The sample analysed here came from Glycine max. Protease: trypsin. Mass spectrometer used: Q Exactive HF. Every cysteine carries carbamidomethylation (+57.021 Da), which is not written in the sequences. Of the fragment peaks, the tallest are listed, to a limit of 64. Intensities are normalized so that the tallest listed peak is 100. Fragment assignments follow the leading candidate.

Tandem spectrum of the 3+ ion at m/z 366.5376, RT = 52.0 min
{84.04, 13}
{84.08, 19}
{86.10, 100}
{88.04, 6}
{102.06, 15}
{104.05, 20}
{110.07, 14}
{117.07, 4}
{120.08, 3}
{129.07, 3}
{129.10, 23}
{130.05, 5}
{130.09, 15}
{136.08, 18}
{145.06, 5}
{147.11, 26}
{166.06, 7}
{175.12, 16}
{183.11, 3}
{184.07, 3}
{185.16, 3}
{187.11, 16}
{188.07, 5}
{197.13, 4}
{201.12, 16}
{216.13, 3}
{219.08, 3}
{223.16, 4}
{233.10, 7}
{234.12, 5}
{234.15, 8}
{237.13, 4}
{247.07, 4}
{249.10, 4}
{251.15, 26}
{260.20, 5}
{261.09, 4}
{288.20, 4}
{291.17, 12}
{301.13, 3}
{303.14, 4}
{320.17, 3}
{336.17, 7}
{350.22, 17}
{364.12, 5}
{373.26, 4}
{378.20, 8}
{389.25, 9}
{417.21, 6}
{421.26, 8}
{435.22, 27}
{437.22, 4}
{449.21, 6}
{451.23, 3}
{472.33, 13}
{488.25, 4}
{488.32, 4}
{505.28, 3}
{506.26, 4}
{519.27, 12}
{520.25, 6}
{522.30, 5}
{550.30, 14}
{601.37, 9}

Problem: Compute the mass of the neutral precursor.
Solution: Evaluating 3 × (m/z − 1.00728) gives 1096.591 Da.

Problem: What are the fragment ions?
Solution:
mz,ion
147.11,y1 +K
234.15,y2 +S
291.17,y3 +G
378.20,y4 +S
435.22,y5 +G
251.15,b2 +LH
350.22,b3 +V
421.26,b4 +A
550.30,b5 +E
129.10,y1-H2O
130.09,y1-NH3
216.13,y2-H2O
417.21,y5-H2O
223.16,a2
522.30,a5
117.07,GS-CO internal
145.06,GS internal
237.13,HV internal
437.22,HVAE internal
84.04,imm. E-H2O
84.08,imm. K-NH3
86.10,imm. L/I
102.06,imm. E
110.07,imm. H

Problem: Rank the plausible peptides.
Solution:
1. LHVAEIGSGSK (prob. 99%)

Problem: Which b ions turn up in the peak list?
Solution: b2, b3, b4 and b5.

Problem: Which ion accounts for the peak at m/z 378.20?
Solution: The identity of the m/z 378.20 peak is y4: the last 4 residues (SGSK), charge 1+.

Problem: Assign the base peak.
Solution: At m/z 86.10: imm. L/I, corresponding to the immonium ion of leucine or isoleucine.

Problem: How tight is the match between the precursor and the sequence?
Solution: m/z (calc) = 366.5365; error = +3.0 ppm.